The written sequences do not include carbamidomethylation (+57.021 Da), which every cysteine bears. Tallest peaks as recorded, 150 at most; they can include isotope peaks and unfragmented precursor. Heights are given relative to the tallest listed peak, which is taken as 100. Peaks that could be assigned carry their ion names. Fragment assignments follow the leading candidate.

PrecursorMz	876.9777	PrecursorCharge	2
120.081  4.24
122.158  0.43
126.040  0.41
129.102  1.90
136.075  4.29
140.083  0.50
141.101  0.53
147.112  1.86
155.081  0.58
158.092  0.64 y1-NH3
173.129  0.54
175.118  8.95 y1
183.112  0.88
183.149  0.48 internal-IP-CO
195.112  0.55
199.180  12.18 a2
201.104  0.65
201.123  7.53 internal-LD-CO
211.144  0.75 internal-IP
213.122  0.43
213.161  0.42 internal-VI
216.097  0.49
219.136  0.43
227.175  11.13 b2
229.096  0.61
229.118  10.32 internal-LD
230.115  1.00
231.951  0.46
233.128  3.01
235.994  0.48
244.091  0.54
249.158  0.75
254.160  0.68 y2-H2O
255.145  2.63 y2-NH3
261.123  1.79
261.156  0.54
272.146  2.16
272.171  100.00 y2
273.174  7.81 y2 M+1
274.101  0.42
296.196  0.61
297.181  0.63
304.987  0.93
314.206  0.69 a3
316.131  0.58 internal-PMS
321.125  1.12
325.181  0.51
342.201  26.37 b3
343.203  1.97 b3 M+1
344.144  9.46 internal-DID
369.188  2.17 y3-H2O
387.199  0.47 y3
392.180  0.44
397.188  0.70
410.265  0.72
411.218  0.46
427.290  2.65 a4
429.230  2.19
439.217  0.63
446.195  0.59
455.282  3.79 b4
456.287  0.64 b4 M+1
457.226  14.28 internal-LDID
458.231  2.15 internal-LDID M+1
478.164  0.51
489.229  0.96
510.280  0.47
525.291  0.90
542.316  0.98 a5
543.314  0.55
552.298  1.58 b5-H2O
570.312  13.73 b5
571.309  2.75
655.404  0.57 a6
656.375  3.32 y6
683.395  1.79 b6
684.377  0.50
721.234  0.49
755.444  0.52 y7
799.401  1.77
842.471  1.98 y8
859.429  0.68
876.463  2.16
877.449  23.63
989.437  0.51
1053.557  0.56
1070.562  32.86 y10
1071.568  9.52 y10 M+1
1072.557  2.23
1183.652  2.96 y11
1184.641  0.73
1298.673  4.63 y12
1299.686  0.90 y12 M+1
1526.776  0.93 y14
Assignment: ILDIDIPMSVGVIDPR (confidence 99%)
Modifications: none
Elemental formula: C78H133N19O24S
Taxon: Mus musculus
Measured neutral mass: 1751.941 Da

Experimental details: The biological source of the sample is Mus musculus. Recorded for this sample: material: male germ cells; fraction: fraction 3. The peptides result from digestion with trypsin. Spectra from Q Exactive HF, fragmentation method HCD.